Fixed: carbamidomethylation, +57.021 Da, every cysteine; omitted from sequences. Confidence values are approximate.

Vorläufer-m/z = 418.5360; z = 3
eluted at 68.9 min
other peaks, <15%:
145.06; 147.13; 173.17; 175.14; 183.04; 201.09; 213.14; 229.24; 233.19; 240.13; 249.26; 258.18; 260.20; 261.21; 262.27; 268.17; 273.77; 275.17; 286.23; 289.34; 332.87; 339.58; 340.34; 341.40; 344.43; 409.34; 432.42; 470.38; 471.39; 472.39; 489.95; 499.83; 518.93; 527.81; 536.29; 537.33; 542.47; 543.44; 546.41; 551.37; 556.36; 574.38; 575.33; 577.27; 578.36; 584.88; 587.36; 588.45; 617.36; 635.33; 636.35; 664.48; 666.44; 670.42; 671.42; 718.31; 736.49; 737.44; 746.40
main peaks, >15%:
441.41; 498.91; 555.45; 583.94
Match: SGLDYTAHFSR
Conf.: very high, 99%
Could also be: none found
Mods: none
Formula: C55H80N16O18
Mass error: +2.0 ppm
Bond coverage: 7 of 10
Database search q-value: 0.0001
Source protein: Outer membrane protein beta-barrel domain-containing protein (B9G79_04020, A0A1Z3N5N4)
Location: 91-101
Peaks accounted for:
* 145.06 = b2
* 175.14 = y1
* 258.18 = b3
* 273.77 = y4^2
* 441.41 = y7^2
* 498.91 = y8^2
* 536.29 = b5
* 555.45 = y9^2
* 583.94 = y10^2

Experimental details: The sample: organism: Bdellovibrio bacteriovorus; material: cells; extract: sucrose gradient top fraction (soluble cytosolic proteins); method: LTQ Orbitrap Velos, CID, 120 min stepped gradient. The digest was prepared with trypsin. Ions fragmented via CID. The fragment scans are low resolution (about ±0.5 m/z).